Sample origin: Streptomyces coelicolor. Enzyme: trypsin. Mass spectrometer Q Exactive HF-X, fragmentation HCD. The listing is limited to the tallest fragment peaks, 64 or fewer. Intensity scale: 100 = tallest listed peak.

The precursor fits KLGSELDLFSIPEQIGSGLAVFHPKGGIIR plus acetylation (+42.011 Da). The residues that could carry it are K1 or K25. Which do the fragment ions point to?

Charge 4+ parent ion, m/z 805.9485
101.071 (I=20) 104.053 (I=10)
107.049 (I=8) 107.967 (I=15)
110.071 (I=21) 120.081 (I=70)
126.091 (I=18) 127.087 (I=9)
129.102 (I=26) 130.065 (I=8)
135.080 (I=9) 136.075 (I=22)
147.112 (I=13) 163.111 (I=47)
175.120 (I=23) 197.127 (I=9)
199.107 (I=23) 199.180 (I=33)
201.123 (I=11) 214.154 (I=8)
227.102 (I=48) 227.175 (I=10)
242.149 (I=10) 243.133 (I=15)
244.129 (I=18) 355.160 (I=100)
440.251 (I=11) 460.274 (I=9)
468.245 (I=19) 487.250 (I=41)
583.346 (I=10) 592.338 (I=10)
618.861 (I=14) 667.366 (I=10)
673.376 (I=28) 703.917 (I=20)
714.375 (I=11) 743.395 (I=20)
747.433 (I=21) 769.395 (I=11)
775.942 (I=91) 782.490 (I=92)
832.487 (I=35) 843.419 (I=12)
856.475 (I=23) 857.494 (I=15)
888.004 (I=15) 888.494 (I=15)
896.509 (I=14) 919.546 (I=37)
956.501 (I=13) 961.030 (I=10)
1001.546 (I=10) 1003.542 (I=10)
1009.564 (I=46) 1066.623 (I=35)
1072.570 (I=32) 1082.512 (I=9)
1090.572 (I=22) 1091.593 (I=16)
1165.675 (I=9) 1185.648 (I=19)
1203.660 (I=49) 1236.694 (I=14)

The answer is K25, corresponding to KLGSELDLFSIPEQIGSGLAVFHPK(ac)GGIIR. It is K25, and not K1, that fits y15++ at 775.942, y7 at 782.490 and b11 at 1203.660.

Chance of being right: 99%
Identified fragments:
Q immonium	101.071
H immonium	110.071
F immonium	120.081
K(ac)-NH3 immonium	126.091
y1	175.120
int. PE-CO	199.107
int. II-CO	199.180
int. SI	201.123
int. QI-CO	214.154
int. PE	227.102
int. II	227.175
int. QI	242.149
int. EL	243.133
int. PEQ	355.160
y8++	460.274
int. IPEQ	468.245
y10++	583.346
y11++	618.861
y19+++	673.376
y13++	703.917
b7	743.395
y14++	747.433
y15++	775.942
y7	782.490
y16++	832.487
b8	856.475
y17-NH3++	888.004
y17++	896.509
y8	919.546
y18++	961.030
b9	1003.542
y19++	1009.564
y9	1066.623
b10-H2O	1072.570
b10	1090.572
y10	1165.675
b11-H2O	1185.648
b11	1203.660